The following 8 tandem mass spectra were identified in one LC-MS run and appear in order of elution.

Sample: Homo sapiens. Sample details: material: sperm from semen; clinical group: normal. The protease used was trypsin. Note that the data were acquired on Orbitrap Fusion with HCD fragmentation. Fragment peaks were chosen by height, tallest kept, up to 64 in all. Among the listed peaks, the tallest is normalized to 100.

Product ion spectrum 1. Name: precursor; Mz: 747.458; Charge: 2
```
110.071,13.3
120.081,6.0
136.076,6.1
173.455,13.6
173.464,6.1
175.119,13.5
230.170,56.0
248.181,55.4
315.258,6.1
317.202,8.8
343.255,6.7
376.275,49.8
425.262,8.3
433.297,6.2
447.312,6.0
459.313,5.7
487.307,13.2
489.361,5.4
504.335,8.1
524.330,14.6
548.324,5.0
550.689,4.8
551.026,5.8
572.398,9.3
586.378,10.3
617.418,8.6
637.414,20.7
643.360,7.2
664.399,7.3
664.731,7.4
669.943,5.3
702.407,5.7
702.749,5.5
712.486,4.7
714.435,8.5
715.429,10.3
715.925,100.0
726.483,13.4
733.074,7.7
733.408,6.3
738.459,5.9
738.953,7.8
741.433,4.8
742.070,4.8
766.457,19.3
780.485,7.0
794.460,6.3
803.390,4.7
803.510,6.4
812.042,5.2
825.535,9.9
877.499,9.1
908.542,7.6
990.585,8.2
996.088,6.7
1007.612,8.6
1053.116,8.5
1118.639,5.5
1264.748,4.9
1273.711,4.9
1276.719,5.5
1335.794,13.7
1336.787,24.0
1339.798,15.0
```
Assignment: [TMT6plex]-SGIVQYLQK[TMT6plex]
Posterior probability: 0.99
Mods: a TMT 6/10/11-plex tag on the N-terminus and a TMT 6/10/11-plex tag on K9
Neutral mass: 1492.901 Da
Stretches of unproven order: G2-I3
Fragment assignments:
```
110.071,13.3 none
120.081,6.0 none
136.076,6.1 immonium Y
173.455,13.6 none
173.464,6.1 none
175.119,13.5 none
230.170,56.0 tag ion
248.181,55.4 none
315.258,6.1 none
317.202,8.8 b1
343.255,6.7 none
376.275,49.8 y1
425.262,8.3 none
433.297,6.2 none
447.312,6.0 none
459.313,5.7 a3
487.307,13.2 b3
489.361,5.4 none
504.335,8.1 y2
524.330,14.6 none
548.324,5.0 none
550.689,4.8 none
551.026,5.8 none
572.398,9.3 none
586.378,10.3 b4
617.418,8.6 y3
637.414,20.7 none
643.360,7.2 none
664.399,7.3 none
664.731,7.4 none
669.943,5.3 none
702.407,5.7 none
702.749,5.5 none
712.486,4.7 none
714.435,8.5 b5
715.429,10.3 none
715.925,100.0 none
726.483,13.4 none
733.074,7.7 none
733.408,6.3 none
738.459,5.9 precursor-H2O++
738.953,7.8 precursor-NH3++
741.433,4.8 none
742.070,4.8 none
766.457,19.3 none
780.485,7.0 y4
794.460,6.3 none
803.390,4.7 none
803.510,6.4 none
812.042,5.2 none
825.535,9.9 none
877.499,9.1 b6
908.542,7.6 y5
990.585,8.2 b7
996.088,6.7 none
1007.612,8.6 y6
1053.116,8.5 none
1118.639,5.5 b8
1264.748,4.9 none
1273.711,4.9 none
1276.719,5.5 none
1335.794,13.7 none
1336.787,24.0 none
1339.798,15.0 none
```

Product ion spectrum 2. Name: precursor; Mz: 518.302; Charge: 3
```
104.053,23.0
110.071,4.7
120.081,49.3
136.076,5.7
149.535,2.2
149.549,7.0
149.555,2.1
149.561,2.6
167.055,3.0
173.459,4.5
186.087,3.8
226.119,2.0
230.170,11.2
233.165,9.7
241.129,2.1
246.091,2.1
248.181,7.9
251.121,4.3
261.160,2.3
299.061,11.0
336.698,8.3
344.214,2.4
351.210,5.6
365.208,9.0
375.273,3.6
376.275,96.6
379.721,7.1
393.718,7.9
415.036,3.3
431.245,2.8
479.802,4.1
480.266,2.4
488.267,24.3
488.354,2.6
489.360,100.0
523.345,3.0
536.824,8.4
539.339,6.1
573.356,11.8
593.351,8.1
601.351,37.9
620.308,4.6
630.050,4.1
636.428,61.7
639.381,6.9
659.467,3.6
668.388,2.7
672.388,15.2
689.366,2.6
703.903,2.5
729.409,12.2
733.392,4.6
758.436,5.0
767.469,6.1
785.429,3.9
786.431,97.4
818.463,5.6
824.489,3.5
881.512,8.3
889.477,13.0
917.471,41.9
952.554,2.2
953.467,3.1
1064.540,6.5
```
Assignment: [TMT6plex]-NSGIAGGMFLK[TMT6plex]
Posterior probability: 0.99
Mods: a TMT 6/10/11-plex tag on the N-terminus and a TMT 6/10/11-plex tag on K11
Neutral mass: 1551.884 Da
Stretches of unproven order: none
Fragment assignments:
```
104.053,23.0 immonium M
110.071,4.7 none
120.081,49.3 immonium F
136.076,5.7 none
149.535,2.2 none
149.549,7.0 none
149.555,2.1 none
149.561,2.6 none
167.055,3.0 none
173.459,4.5 none
186.087,3.8 AGG internal
226.119,2.0 none
230.170,11.2 tag ion
233.165,9.7 FL-CO internal
241.129,2.1 none
246.091,2.1 GGM internal
248.181,7.9 none
251.121,4.3 none
261.160,2.3 FL internal
299.061,11.0 none
336.698,8.3 none
344.214,2.4 b1
351.210,5.6 none
365.208,9.0 none
375.273,3.6 none
376.275,96.6 y1
379.721,7.1 none
393.718,7.9 none
415.036,3.3 none
431.245,2.8 b2
479.802,4.1 none
480.266,2.4 none
488.267,24.3 b3
488.354,2.6 none
489.360,100.0 y2
523.345,3.0 none
536.824,8.4 none
539.339,6.1 none
573.356,11.8 a4
593.351,8.1 none
601.351,37.9 b4
620.308,4.6 none
630.050,4.1 none
636.428,61.7 y3
639.381,6.9 none
659.467,3.6 none
668.388,2.7 none
672.388,15.2 b5
689.366,2.6 none
703.903,2.5 none
729.409,12.2 b6
733.392,4.6 none
758.436,5.0 a7
767.469,6.1 y4
785.429,3.9 none
786.431,97.4 b7
818.463,5.6 none
824.489,3.5 y5
881.512,8.3 y6
889.477,13.0 a8
917.471,41.9 b8
952.554,2.2 y7
953.467,3.1 none
1064.540,6.5 b9
```

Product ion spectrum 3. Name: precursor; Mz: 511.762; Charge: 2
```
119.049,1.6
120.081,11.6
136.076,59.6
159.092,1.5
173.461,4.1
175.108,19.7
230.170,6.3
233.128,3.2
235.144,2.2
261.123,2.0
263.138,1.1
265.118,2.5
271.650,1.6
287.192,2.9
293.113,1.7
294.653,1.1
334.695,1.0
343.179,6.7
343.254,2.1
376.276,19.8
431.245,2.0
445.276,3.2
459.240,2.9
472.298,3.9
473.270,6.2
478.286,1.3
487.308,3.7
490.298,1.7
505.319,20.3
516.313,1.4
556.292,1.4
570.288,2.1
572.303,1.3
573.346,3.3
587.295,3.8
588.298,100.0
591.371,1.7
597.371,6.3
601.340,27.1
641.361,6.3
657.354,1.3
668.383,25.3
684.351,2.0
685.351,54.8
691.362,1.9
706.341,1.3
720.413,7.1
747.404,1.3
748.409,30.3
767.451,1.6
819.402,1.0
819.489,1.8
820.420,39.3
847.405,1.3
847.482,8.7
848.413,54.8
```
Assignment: [TMT6plex]-GWDPYVG
Posterior probability: 0.90
Mods: a TMT 6/10/11-plex tag on the N-terminus
Neutral mass: 1021.509 Da
Stretches of unproven order: V6-G7
Fragment assignments:
```
119.049,1.6 none
120.081,11.6 none
136.076,59.6 immonium Y
159.092,1.5 immonium W
173.461,4.1 none
175.108,19.7 y2
230.170,6.3 tag ion
233.128,3.2 PY-CO internal
235.144,2.2 YV-CO internal
261.123,2.0 PY internal
263.138,1.1 YV internal
265.118,2.5 none
271.650,1.6 none
287.192,2.9 b1
293.113,1.7 none
294.653,1.1 none
334.695,1.0 none
343.179,6.7 none
343.254,2.1 none
376.276,19.8 none
431.245,2.0 none
445.276,3.2 a2
459.240,2.9 none
472.298,3.9 none
473.270,6.2 b2
478.286,1.3 none
487.308,3.7 none
490.298,1.7 none
505.319,20.3 none
516.313,1.4 none
556.292,1.4 none
570.288,2.1 b3-H2O
572.303,1.3 none
573.346,3.3 none
587.295,3.8 none
588.298,100.0 b3
591.371,1.7 none
597.371,6.3 none
601.340,27.1 none
641.361,6.3 none
657.354,1.3 a4
668.383,25.3 none
684.351,2.0 none
685.351,54.8 b4
691.362,1.9 none
706.341,1.3 none
720.413,7.1 none
747.404,1.3 none
748.409,30.3 none
767.451,1.6 none
819.402,1.0 none
819.489,1.8 none
820.420,39.3 a5
847.405,1.3 none
847.482,8.7 none
848.413,54.8 b5
```

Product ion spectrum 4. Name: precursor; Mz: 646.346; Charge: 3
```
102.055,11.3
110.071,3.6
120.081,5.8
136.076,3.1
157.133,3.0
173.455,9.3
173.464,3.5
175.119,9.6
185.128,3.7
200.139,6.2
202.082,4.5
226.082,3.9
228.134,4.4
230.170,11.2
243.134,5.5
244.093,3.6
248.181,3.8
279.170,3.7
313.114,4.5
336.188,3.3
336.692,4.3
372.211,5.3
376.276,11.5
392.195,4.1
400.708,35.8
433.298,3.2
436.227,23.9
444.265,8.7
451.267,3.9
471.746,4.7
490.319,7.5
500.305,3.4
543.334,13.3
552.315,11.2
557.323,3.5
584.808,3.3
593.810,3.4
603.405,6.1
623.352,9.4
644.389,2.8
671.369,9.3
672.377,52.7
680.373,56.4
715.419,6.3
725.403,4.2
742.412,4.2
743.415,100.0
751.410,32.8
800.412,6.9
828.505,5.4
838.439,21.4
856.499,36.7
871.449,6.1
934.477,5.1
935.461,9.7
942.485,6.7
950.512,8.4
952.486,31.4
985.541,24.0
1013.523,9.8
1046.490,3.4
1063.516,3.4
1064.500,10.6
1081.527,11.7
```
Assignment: [TMT6plex]-VDVEALENSAGATYIR
Posterior probability: 0.99
Mods: a TMT 6/10/11-plex tag on the N-terminus
Neutral mass: 1936.016 Da
Stretches of unproven order: V1-D2, Y14-I15
Fragment assignments:
```
102.055,11.3 immonium E
110.071,3.6 none
120.081,5.8 none
136.076,3.1 immonium Y
157.133,3.0 AL-CO internal
173.455,9.3 none
173.464,3.5 none
175.119,9.6 y1
185.128,3.7 AL internal
200.139,6.2 none
202.082,4.5 NS internal
226.082,3.9 EN-H2O internal
228.134,4.4 none
230.170,11.2 tag ion
243.134,5.5 LE internal
244.093,3.6 EN internal
248.181,3.8 none
279.170,3.7 none
313.114,4.5 none
336.188,3.3 none
336.692,4.3 none
372.211,5.3 none
376.276,11.5 none
392.195,4.1 none
400.708,35.8 none
433.298,3.2 none
436.227,23.9 none
444.265,8.7 b2
451.267,3.9 y3
471.746,4.7 none
490.319,7.5 none
500.305,3.4 none
543.334,13.3 b3
552.315,11.2 y4
557.323,3.5 none
584.808,3.3 none
593.810,3.4 none
603.405,6.1 none
623.352,9.4 y5
644.389,2.8 none
671.369,9.3 none
672.377,52.7 b4
680.373,56.4 y6
715.419,6.3 a5
725.403,4.2 b5-H2O
742.412,4.2 none
743.415,100.0 b5
751.410,32.8 y7
800.412,6.9 none
828.505,5.4 a6
838.439,21.4 y8
856.499,36.7 b6
871.449,6.1 none
934.477,5.1 y9-H2O
935.461,9.7 y9-NH3
942.485,6.7 none
950.512,8.4 none
952.486,31.4 y9
985.541,24.0 b7
1013.523,9.8 none
1046.490,3.4 none
1063.516,3.4 y10-H2O
1064.500,10.6 y10-NH3
1081.527,11.7 y10
```

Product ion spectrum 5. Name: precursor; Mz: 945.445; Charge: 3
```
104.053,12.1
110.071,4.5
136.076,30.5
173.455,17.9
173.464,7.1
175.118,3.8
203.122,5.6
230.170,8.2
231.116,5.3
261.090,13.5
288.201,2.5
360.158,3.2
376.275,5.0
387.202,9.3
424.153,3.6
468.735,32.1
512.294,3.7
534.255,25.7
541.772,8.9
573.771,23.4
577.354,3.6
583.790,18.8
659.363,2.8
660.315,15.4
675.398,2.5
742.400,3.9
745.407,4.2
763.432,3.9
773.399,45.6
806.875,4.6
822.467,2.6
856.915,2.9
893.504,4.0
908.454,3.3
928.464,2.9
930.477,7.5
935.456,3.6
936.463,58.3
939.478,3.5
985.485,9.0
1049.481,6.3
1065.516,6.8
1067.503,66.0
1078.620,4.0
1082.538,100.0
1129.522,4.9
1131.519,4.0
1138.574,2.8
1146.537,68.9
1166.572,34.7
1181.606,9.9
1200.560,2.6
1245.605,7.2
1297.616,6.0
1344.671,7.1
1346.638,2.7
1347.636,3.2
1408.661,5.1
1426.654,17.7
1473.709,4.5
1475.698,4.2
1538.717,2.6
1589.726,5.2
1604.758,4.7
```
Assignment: [TMT6plex]-DNSNLYMVMEYVPGGEM[Oxidation]FSHLR
Posterior probability: 0.99
Mods: a TMT 6/10/11-plex tag on the N-terminus and oxidation on M17
Neutral mass: 2833.313 Da
Stretches of unproven order: D1-N4, G14-M17, S19-H20
Fragment assignments:
```
104.053,12.1 immonium M
110.071,4.5 immonium H
136.076,30.5 immonium Y
173.455,17.9 none
173.464,7.1 none
175.118,3.8 y1
203.122,5.6 MV-CO internal
230.170,8.2 tag ion
231.116,5.3 MV internal
261.090,13.5 ME internal
288.201,2.5 y2
360.158,3.2 VME internal
376.275,5.0 none
387.202,9.3 none
424.153,3.6 MEY internal
468.735,32.1 none
512.294,3.7 y4
534.255,25.7 none
541.772,8.9 y10-CH4SO++
573.771,23.4 y10++
577.354,3.6 none
583.790,18.8 none
659.363,2.8 y5
660.315,15.4 b4
675.398,2.5 none
742.400,3.9 y6-CH4SO
745.407,4.2 a5
763.432,3.9 none
773.399,45.6 b5
806.875,4.6 none
822.467,2.6 none
856.915,2.9 none
893.504,4.0 none
908.454,3.3 none
928.464,2.9 y8-CH4SO
930.477,7.5 none
935.456,3.6 none
936.463,58.3 b6
939.478,3.5 none
985.485,9.0 y9-CH4SO
1049.481,6.3 y9
1065.516,6.8 none
1067.503,66.0 b7
1078.620,4.0 none
1082.538,100.0 y10-CH4SO
1129.522,4.9 none
1131.519,4.0 none
1138.574,2.8 a8
1146.537,68.9 y10
1166.572,34.7 b8
1181.606,9.9 y11-CH4SO
1200.560,2.6 none
1245.605,7.2 y11
1297.616,6.0 b9
1344.671,7.1 y12-CH4SO
1346.638,2.7 none
1347.636,3.2 none
1408.661,5.1 y12
1426.654,17.7 b10
1473.709,4.5 y13-CH4SO
1475.698,4.2 none
1538.717,2.6 none
1589.726,5.2 b11
1604.758,4.7 y14-CH4SO
```

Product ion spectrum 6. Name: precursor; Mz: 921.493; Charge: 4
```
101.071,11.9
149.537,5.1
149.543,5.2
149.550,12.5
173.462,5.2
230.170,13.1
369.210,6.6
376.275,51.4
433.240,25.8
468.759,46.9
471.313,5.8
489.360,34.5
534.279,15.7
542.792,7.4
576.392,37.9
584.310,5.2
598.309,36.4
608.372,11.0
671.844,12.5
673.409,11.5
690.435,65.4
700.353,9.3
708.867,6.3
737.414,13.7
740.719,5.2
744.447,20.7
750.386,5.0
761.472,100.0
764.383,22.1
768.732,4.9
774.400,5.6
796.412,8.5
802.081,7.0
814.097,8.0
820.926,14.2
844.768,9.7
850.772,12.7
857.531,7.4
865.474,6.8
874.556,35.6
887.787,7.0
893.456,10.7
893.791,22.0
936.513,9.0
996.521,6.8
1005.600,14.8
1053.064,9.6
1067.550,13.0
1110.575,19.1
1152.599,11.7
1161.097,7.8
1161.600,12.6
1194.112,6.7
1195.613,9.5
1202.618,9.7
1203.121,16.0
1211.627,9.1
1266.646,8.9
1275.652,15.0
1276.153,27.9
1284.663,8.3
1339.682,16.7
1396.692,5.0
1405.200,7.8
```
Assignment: [TMT6plex]-QLHEQAMQFGQLLTHLDTTQQMIANSLK[TMT6plex]
Posterior probability: 0.95
Mods: a TMT 6/10/11-plex tag on the N-terminus and a TMT 6/10/11-plex tag on K28
Neutral mass: 3681.943 Da
Stretches of unproven order: Q1-L2, L13-H15
Fragment assignments:
```
101.071,11.9 immonium Q
149.537,5.1 none
149.543,5.2 none
149.550,12.5 none
173.462,5.2 none
230.170,13.1 tag ion
369.210,6.6 b4++
376.275,51.4 y1
433.240,25.8 b5++
468.759,46.9 b6++
471.313,5.8 b2
489.360,34.5 y2
534.279,15.7 b7++
542.792,7.4 none
576.392,37.9 y3
584.310,5.2 none
598.309,36.4 b8++
608.372,11.0 b3
671.844,12.5 b9++
673.409,11.5 y4-NH3
690.435,65.4 y4
700.353,9.3 b10++
708.867,6.3 none
737.414,13.7 b4
740.719,5.2 b17+++
744.447,20.7 y5-NH3
750.386,5.0 none
761.472,100.0 y5
764.383,22.1 b11++
768.732,4.9 none
774.400,5.6 b18+++
796.412,8.5 none
802.081,7.0 none
814.097,8.0 none
820.926,14.2 b12++
844.768,9.7 none
850.772,12.7 b20+++
857.531,7.4 y6-NH3
865.474,6.8 b5
874.556,35.6 y6
887.787,7.0 none
893.456,10.7 b21+++
893.791,22.0 b21+++ isotope
936.513,9.0 b6
996.521,6.8 b15++
1005.600,14.8 y7
1053.064,9.6 b16++
1067.550,13.0 b7
1110.575,19.1 b17++
1152.599,11.7 none
1161.097,7.8 b18++
1161.600,12.6 b18++ isotope
1194.112,6.7 none
1195.613,9.5 b8
1202.618,9.7 b19-H2O++
1203.121,16.0 b19-NH3++
1211.627,9.1 b19++
1266.646,8.9 b20-H2O++
1275.652,15.0 b20++
1276.153,27.9 b20++ isotope
1284.663,8.3 none
1339.682,16.7 b21++
1396.692,5.0 b22-NH3++
1405.200,7.8 b22++
```

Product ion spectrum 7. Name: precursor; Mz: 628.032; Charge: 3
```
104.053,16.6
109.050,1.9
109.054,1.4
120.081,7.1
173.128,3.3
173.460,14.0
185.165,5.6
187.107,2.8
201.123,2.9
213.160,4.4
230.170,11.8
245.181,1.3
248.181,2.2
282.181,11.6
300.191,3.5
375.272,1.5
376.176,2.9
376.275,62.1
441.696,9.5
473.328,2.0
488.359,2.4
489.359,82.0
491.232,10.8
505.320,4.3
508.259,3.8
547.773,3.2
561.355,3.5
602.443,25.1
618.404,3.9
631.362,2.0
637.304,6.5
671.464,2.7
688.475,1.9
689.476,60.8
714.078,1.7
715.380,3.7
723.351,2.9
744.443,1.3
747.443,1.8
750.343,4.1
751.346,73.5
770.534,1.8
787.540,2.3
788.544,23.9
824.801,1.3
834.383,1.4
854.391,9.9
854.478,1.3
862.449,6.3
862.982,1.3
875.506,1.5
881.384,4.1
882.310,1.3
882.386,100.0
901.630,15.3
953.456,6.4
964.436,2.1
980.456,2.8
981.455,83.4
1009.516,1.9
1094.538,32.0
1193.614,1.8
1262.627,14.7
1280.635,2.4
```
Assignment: [TMT6plex]-YDENMVLVSLLK[TMT6plex]
Posterior probability: 0.99
Mods: a TMT 6/10/11-plex tag on the N-terminus and a TMT 6/10/11-plex tag on K12
Neutral mass: 1881.074 Da
Stretches of unproven order: Y1-D2
Fragment assignments:
```
104.053,16.6 immonium M
109.050,1.9 none
109.054,1.4 none
120.081,7.1 none
173.128,3.3 SL-CO internal
173.460,14.0 none
185.165,5.6 VL-CO internal
187.107,2.8 VS internal
201.123,2.9 SL internal
213.160,4.4 VL internal
230.170,11.8 tag ion
245.181,1.3 y2++
248.181,2.2 none
282.181,11.6 LVS-H2O internal
300.191,3.5 LVS internal
375.272,1.5 none
376.176,2.9 none
376.275,62.1 y1
441.696,9.5 none
473.328,2.0 none
488.359,2.4 none
489.359,82.0 y2
491.232,10.8 none
505.320,4.3 none
508.259,3.8 b2
547.773,3.2 none
561.355,3.5 none
602.443,25.1 y3
618.404,3.9 none
631.362,2.0 none
637.304,6.5 b3
671.464,2.7 y4-H2O
688.475,1.9 none
689.476,60.8 y4
714.078,1.7 none
715.380,3.7 none
723.351,2.9 a4
744.443,1.3 none
747.443,1.8 none
750.343,4.1 none
751.346,73.5 b4
770.534,1.8 y5-H2O
787.540,2.3 none
788.544,23.9 y5
824.801,1.3 none
834.383,1.4 none
854.391,9.9 a5
854.478,1.3 none
862.449,6.3 none
862.982,1.3 none
875.506,1.5 none
881.384,4.1 none
882.310,1.3 none
882.386,100.0 b5
901.630,15.3 y6
953.456,6.4 a6
964.436,2.1 b6-NH3
980.456,2.8 none
981.455,83.4 b6
1009.516,1.9 none
1094.538,32.0 b7
1193.614,1.8 b8
1262.627,14.7 b9-H2O
1280.635,2.4 b9
```

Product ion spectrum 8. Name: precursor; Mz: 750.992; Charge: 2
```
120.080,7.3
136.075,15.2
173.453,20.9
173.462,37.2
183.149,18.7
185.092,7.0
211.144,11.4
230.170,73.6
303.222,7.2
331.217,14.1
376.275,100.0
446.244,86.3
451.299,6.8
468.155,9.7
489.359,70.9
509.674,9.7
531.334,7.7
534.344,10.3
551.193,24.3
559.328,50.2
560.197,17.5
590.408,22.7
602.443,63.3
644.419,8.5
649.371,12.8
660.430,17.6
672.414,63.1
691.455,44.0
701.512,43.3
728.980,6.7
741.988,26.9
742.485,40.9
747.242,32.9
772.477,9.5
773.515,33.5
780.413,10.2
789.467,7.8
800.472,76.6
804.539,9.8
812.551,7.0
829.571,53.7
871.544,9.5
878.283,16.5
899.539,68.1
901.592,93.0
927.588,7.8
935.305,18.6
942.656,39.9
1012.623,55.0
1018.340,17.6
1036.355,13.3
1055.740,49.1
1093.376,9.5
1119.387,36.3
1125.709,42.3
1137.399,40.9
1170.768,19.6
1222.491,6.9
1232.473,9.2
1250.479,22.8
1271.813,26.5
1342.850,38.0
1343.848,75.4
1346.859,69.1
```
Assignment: [TMT6plex]-TDLLQVLLK[TMT6plex]
Posterior probability: 0.99
Mods: a TMT 6/10/11-plex tag on the N-terminus and a TMT 6/10/11-plex tag on K9
Neutral mass: 1499.969 Da
Stretches of unproven order: none
Fragment assignments:
```
120.080,7.3 none
136.075,15.2 none
173.453,20.9 none
173.462,37.2 none
183.149,18.7 none
185.092,7.0 none
211.144,11.4 none
230.170,73.6 tag ion
303.222,7.2 a1
331.217,14.1 b1
376.275,100.0 y1
446.244,86.3 b2
451.299,6.8 none
468.155,9.7 none
489.359,70.9 y2
509.674,9.7 none
531.334,7.7 a3
534.344,10.3 none
551.193,24.3 none
559.328,50.2 b3
560.197,17.5 none
590.408,22.7 none
602.443,63.3 y3
644.419,8.5 a4
649.371,12.8 none
660.430,17.6 none
672.414,63.1 b4
691.455,44.0 none
701.512,43.3 y4
728.980,6.7 none
741.988,26.9 precursor-H2O++
742.485,40.9 precursor-NH3++
747.242,32.9 none
772.477,9.5 a5
773.515,33.5 none
780.413,10.2 none
789.467,7.8 none
800.472,76.6 b5
804.539,9.8 none
812.551,7.0 y5-NH3
829.571,53.7 y5
871.544,9.5 a6
878.283,16.5 none
899.539,68.1 b6
901.592,93.0 none
927.588,7.8 none
935.305,18.6 none
942.656,39.9 y6
1012.623,55.0 b7
1018.340,17.6 none
1036.355,13.3 none
1055.740,49.1 y7
1093.376,9.5 none
1119.387,36.3 none
1125.709,42.3 b8
1137.399,40.9 none
1170.768,19.6 y8
1222.491,6.9 none
1232.473,9.2 none
1250.479,22.8 none
1271.813,26.5 none
1342.850,38.0 none
1343.848,75.4 none
1346.859,69.1 none
```